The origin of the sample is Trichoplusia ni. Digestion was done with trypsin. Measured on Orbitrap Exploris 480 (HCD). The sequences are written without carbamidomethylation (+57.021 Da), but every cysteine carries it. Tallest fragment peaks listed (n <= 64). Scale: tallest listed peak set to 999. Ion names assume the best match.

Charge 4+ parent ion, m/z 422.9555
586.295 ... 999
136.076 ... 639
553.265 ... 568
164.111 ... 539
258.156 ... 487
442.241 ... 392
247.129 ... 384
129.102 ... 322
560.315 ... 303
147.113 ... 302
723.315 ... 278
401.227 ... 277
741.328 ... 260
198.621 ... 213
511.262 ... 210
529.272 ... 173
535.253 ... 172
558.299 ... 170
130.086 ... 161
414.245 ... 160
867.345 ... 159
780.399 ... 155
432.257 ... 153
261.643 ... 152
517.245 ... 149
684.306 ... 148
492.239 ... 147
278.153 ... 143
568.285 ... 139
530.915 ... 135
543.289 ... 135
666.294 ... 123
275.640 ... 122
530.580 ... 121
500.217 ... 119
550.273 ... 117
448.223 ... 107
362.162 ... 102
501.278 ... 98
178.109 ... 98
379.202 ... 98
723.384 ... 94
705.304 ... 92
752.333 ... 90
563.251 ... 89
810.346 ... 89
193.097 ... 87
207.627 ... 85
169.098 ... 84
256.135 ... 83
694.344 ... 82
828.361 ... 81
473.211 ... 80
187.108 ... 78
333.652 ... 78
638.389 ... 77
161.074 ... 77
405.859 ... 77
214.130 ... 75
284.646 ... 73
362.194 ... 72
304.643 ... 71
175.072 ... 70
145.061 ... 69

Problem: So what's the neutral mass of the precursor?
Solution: 1687.793 Da. Working: subtract the proton mass 1.00728 from the m/z, then multiply by 4.

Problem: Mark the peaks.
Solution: 147.11 y1+ +K | 432.26 y3+ +ER | 560.32 y4+ +Q | 723.38 y5+ +Y | 362.19 y5++ | 780.40 y6+ +G | 694.34 y11++ | 492.24 y12+++ +S | 530.58 y13+++ +D | 129.10 y1-H2O+ | 130.09 y1-NH3+ | 414.25 y3-H2O+ | 207.63 y3-H2O++ | 543.29 y4-NH3+ | 187.11 a2+ | 473.21 internal DSNR | 136.08 imm(Y) | 530.92 y13+++ isotope

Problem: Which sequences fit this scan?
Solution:
#1 VDSNRYSSGYQERK: confident, 99%

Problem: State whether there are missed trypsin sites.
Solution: Yes, 2: after R5 and R13.

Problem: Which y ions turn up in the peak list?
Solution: y1, y3, y4, y5, y6, y11, y12 and y13.

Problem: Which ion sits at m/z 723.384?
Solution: m/z 723.384 corresponds to y5+, i.e. the last 5 residues (YQERK), charge 1+.